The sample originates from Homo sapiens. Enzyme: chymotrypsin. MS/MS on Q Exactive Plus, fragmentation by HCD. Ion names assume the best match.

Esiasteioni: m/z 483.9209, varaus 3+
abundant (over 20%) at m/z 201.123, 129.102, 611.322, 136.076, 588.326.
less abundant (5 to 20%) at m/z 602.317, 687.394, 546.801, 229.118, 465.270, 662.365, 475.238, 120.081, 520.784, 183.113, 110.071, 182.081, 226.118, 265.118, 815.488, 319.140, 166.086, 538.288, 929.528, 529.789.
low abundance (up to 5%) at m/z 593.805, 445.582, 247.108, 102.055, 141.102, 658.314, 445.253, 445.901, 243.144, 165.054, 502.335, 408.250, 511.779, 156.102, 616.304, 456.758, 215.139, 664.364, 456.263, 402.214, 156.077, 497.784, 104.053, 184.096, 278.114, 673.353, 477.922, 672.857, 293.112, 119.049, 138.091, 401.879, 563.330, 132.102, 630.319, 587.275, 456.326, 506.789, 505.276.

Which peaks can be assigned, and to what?
182.081 y1 +Y
319.140 y2 +H
475.238 y3 +R
588.326 y4 +I
687.394 y5 +V
815.488 y6 +K
408.250 y6^2
929.528 y7 +N
465.270 y7^2
546.801 y8^2 +Y
611.322 y9^2 +E
445.582 y10^3 +L
229.118 b2 +DL
456.758 y7-17^2
538.288 y8-17^2
602.317 y9-18^2
201.123 a2
477.922 prec-18^3
243.144 int(NK)
265.118 int(EY-28)
278.114 int(YN)
293.112 int(EY)
505.276 int(YNKV)
102.055 Imm-E
110.071 Imm-H
136.076 Imm-Y

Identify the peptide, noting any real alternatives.
DLEYNKVIRHY (near certain)
Probable second peptide in the scan: DIRDSAKC[Carbamidomethyl]IRTL, charge 3, m/z 483.26; its peaks: y1 132.102, y4 502.335, b5 587.275, b6 658.314, y5 662.365